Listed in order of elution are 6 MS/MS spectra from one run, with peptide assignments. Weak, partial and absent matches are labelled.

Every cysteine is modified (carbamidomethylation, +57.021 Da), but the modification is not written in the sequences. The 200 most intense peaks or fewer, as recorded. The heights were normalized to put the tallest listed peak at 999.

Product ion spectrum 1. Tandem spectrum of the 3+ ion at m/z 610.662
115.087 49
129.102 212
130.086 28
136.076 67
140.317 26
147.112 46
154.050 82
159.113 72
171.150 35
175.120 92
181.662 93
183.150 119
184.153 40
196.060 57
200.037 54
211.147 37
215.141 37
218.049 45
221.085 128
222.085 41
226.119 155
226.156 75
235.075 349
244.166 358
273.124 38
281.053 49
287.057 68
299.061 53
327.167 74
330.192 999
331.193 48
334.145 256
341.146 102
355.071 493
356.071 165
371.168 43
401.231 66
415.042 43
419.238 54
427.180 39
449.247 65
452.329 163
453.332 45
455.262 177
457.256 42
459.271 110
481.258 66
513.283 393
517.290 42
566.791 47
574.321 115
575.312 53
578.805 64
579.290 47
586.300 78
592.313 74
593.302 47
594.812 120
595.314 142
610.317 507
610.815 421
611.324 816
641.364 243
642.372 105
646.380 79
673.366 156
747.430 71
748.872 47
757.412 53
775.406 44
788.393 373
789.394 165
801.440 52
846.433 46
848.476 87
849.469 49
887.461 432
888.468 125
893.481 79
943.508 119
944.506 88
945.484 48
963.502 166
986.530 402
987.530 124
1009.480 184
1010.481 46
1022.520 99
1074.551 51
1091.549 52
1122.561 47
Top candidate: unidentified
Several fragments fit a peptide of similar m/z: SM(ox)VVDVDNAVR (2+, m/z 610.80): y1 175.12, b2 235.08, b3 334.15, y4 459.27, y6 673.37, y7 788.39, y8 887.46, y9 986.53

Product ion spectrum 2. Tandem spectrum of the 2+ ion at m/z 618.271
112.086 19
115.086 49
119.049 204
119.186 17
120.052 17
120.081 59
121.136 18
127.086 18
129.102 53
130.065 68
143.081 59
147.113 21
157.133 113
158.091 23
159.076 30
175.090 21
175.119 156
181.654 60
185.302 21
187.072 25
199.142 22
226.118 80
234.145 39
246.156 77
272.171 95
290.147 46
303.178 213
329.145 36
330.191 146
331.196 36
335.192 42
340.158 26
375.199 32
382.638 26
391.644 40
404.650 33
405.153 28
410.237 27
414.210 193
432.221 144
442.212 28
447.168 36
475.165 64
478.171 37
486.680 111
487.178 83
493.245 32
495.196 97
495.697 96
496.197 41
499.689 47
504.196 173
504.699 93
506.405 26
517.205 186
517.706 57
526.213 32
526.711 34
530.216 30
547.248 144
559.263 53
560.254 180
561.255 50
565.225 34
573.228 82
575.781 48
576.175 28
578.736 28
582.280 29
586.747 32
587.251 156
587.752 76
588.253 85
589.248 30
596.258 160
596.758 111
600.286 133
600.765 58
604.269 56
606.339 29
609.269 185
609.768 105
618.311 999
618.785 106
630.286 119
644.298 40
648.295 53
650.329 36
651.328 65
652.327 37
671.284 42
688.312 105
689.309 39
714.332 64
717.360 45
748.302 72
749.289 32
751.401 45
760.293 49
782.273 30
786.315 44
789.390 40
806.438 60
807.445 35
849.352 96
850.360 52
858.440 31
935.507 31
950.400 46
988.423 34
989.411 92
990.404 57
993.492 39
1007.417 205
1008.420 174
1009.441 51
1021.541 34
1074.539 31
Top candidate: LGM(ox)QNEDQER (prob. 40%)
Annotation:
175.12 y1
432.22 y3
547.25 y4
560.25 b5
158.09 y1-NH3
414.21 y3-H2O
530.22 y4-NH3
671.28 b6-H2O
786.32 b7-H2O
609.27 precursor-H2O++
112.09 R-NH3 immonium
561.26 b5 13C
609.77 precursor-H2O++ 13C

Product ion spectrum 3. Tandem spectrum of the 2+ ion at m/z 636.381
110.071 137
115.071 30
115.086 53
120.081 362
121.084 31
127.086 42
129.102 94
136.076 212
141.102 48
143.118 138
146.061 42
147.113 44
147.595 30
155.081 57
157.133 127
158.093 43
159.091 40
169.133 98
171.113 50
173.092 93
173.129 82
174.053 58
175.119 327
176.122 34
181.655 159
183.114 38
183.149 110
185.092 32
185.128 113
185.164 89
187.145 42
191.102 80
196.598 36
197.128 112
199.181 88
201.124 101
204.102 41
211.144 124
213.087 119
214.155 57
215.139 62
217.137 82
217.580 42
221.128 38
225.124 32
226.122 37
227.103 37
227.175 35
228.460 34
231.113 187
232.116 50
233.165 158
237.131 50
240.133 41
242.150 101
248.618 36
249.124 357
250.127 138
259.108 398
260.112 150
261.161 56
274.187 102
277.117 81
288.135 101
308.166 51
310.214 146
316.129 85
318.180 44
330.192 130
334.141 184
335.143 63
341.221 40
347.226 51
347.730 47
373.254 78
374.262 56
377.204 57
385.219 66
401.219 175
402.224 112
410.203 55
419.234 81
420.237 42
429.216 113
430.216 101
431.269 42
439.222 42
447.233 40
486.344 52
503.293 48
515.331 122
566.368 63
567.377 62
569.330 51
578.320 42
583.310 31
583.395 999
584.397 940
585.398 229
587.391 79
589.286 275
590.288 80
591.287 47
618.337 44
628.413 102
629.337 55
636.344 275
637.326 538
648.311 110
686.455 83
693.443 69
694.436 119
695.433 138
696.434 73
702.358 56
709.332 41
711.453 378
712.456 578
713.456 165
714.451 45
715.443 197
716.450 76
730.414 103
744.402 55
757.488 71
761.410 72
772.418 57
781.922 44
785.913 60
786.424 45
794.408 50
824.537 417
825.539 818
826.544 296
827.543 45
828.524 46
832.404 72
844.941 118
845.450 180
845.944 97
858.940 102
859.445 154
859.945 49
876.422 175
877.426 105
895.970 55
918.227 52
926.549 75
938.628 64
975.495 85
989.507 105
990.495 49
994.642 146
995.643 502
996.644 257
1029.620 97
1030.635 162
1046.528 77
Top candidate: EFGLLQPIVVR isolated at M+1 (prob. 90%)
Annotation:
175.12 y1
274.19 y2
373.25 y3
486.34 y4
583.40 y5
711.45 y6
824.54 y7
994.64 y9
277.12 b2
334.14 b3
158.09 y1-NH3
566.37 y5-NH3
259.11 b2-H2O
316.13 b3-H2O
429.22 b4-H2O
249.12 a2
310.21 PIV internal
318.18 FGL internal
431.27 FGLL internal
120.08 F immonium
121.08 F immonium 13C
176.12 y1 13C
250.13 a2 13C
260.11 b2-H2O 13C
335.14 b3 13C
584.40 y5 13C
585.40 y5 13C2
712.46 y6 13C
713.46 y6 13C2
825.54 y7 13C
826.54 y7 13C2
827.54 y7 13C3
995.64 y9 13C
996.64 y9 13C2

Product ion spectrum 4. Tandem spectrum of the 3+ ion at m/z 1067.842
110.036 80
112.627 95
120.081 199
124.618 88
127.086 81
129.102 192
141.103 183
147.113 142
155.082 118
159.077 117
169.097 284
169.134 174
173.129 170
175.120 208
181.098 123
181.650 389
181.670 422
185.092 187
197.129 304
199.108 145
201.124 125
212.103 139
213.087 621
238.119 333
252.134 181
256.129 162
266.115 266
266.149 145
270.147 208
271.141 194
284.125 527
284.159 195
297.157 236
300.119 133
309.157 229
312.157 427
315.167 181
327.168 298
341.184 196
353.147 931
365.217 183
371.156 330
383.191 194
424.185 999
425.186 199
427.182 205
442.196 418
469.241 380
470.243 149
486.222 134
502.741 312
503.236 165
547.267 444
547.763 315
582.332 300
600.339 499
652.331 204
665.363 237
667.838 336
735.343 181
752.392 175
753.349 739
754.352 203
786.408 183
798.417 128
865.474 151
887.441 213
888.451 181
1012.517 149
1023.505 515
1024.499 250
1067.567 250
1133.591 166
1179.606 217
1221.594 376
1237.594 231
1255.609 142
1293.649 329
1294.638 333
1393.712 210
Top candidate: unassigned

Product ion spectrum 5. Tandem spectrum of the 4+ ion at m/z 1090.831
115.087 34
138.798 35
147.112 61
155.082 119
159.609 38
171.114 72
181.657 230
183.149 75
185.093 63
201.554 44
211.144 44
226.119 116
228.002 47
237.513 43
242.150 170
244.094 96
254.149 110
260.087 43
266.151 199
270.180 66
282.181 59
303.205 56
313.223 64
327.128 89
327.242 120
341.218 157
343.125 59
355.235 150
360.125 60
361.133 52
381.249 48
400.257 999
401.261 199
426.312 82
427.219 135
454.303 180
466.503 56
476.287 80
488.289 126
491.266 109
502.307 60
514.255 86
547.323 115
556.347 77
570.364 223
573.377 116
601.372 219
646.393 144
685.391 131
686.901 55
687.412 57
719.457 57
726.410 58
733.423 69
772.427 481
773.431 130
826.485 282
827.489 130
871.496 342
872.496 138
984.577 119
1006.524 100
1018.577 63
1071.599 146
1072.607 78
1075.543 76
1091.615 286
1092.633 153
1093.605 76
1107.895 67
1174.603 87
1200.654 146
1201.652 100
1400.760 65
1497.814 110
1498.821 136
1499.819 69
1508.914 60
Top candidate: unknown

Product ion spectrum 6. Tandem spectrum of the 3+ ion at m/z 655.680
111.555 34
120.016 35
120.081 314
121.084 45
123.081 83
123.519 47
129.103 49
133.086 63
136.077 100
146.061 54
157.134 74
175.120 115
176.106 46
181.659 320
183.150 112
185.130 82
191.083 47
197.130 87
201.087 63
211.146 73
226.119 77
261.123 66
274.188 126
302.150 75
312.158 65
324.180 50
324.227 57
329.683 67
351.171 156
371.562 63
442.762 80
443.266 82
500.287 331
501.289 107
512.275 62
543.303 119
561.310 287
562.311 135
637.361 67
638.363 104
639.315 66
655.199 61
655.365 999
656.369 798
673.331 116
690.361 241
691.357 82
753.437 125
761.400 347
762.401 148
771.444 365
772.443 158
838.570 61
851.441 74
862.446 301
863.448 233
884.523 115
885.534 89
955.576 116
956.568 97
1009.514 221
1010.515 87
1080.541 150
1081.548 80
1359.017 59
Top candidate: no peptide assigned

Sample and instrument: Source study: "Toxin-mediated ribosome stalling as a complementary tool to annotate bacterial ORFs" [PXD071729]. Sampled organism(s): Mycobacterium tuberculosis H37Rv. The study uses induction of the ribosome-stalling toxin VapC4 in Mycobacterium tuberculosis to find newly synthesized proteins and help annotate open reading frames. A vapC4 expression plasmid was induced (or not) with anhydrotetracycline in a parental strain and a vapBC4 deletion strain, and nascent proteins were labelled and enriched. Protease used: trypsin. For these measurements the instrument was Orbitrap Eclipse.